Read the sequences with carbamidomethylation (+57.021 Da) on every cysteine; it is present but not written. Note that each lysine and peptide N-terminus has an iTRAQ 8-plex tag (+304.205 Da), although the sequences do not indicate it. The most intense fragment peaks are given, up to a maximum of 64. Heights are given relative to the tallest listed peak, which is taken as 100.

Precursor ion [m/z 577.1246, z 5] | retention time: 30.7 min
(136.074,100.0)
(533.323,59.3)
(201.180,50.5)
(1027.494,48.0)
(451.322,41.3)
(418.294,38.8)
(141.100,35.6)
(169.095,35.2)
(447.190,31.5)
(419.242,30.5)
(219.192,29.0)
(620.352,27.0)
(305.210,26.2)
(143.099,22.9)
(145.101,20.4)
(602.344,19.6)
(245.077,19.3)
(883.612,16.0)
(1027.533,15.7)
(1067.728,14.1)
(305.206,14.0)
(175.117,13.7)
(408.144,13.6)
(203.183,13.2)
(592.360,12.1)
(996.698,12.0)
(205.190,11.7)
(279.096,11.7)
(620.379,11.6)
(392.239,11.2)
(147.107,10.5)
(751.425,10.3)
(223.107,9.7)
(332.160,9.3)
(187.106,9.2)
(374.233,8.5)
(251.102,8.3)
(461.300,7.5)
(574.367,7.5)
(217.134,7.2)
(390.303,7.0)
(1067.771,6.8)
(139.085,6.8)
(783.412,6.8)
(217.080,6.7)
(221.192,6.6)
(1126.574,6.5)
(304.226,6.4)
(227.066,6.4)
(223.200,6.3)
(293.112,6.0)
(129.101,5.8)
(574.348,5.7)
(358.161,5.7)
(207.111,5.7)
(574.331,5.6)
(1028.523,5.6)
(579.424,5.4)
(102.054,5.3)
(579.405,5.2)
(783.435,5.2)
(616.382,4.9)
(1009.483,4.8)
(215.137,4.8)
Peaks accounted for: {"y1": 451.322, "y2": 883.612, "y3": 996.698, "y4": 1067.728, "b1": 418.294, "b2": 533.323, "b3": 620.352, "b4": 783.412, "b6": 1027.494, "b7": 1126.574, "b3-18": 602.344, "b6-18": 1009.483, "a1": 390.303, "a3": 592.360, "internal PAY": 332.160, "internal DEL": 358.161, "E immonium": 102.054, "Y immonium": 136.074, "whole tag": 305.210}
Rank 1: IDSYEDVPAYDELALKK - 99%
Formula: C110[13C]21H209N28[15N]3O40
Theoretical neutral mass: 2880.5889 Da
Mass error: -0.8 ppm
Protein: Cysteine proteinase (Ahy_B06g085984, A0A444YW80)
Species: Arachis hypogaea
Observed mass: 2880.587 Da
Stretches of unproven order: E5-D6, P8-L13

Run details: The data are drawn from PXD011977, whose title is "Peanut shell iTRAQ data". Sample organism: Arachis hypogaea. The proteins had been digested by trypsin. MS used: TripleTOF 5600.